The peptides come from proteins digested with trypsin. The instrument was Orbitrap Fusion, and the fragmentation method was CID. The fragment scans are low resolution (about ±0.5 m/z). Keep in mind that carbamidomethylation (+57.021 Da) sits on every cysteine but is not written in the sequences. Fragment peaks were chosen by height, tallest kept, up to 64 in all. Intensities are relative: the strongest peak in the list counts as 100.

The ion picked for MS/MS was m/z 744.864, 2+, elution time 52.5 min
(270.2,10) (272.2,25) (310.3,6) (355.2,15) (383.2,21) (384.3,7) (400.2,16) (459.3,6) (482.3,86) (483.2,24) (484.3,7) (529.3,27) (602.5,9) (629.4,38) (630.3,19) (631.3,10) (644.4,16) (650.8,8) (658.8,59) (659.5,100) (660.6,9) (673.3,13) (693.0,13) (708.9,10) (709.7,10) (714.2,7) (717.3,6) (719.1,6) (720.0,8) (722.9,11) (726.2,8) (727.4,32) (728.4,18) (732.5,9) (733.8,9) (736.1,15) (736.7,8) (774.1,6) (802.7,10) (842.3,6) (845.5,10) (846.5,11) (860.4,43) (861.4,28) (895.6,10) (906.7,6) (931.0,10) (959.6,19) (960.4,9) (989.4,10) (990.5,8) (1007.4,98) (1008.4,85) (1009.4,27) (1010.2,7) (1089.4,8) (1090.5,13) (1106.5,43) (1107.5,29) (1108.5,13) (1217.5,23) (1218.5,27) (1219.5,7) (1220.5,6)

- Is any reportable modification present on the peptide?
  No modification to report.

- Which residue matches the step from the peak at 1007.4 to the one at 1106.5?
  The difference is 99.1, which corresponds to valine (V), residue mass 99.1.

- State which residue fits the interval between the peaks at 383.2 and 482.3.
  Between the peaks lies a gap of 99.1, matching valine (V), for which the residue mass is 99.1.

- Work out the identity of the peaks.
  272.2: y2
400.2: y3
529.3: y4
644.4: y5
860.4: y7
1007.4: y8
1106.5: y9
658.8: y11(2+)
270.2: b3
383.2: b4
482.3: b5
629.4: b6
845.5: b8
1217.5: b11
842.3: y7-H2O
989.4: y8-H2O
355.2: a4
736.1: parent-H2O(2+)
384.3: b4 M+1
483.2: b5 M+1
630.3: b6 M+1
861.4: y7 M+1
990.5: y8-H2O M+1
1107.5: y9 M+1

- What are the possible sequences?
  GDPIVFDTDEQPR
Probability: 99%

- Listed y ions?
  y2, y3, y4, y5, y7, y8, y9 and y11.

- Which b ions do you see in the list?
  b3, b4, b5, b6, b8 and b11.

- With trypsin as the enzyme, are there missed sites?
  Count: 0.

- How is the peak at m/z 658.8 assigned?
  At m/z 658.8: y11(2+), corresponding to the last 11 residues (PIVFDTDEQPR), charge 2+.